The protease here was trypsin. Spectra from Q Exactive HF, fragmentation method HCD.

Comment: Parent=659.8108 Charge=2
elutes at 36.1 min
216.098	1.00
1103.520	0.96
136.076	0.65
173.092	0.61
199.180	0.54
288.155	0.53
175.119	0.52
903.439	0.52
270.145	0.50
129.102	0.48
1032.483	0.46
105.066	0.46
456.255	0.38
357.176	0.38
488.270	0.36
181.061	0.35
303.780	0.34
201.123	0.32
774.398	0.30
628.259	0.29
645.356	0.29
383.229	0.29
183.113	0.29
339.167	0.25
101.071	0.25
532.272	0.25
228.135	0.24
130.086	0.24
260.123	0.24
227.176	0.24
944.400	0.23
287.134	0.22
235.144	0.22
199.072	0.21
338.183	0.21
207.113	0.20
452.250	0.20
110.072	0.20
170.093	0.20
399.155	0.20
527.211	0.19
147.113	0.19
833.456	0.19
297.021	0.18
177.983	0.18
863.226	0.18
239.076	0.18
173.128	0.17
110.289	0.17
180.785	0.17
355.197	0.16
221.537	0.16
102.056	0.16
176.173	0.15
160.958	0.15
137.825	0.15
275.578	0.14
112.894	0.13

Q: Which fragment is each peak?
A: 101.07 immonium Q | 102.06 immonium E | 175.12 y1+ | 199.07 b2-NH3+ | 216.10 b2+ | 287.13 b3+ | 399.16 b4-NH3+ | 527.21 b5-H2O+ | 532.27 y4+ | 645.36 y5+ | 774.40 y6+ | 903.44 y7+ | 1032.48 y8+ | 1103.52 y9+

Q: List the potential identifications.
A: SQAEEEIDEIR
Confidence: 99%
Runners-up: none in contention

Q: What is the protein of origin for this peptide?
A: FK506-binding protein 15 (FKBP15, Q5T1M5), residues 755 to 765.

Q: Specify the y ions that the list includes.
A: y1, y4, y5, y6, y7, y8 and y9.

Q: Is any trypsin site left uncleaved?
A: Missed cleavages: none.

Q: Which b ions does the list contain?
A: b2 and b3.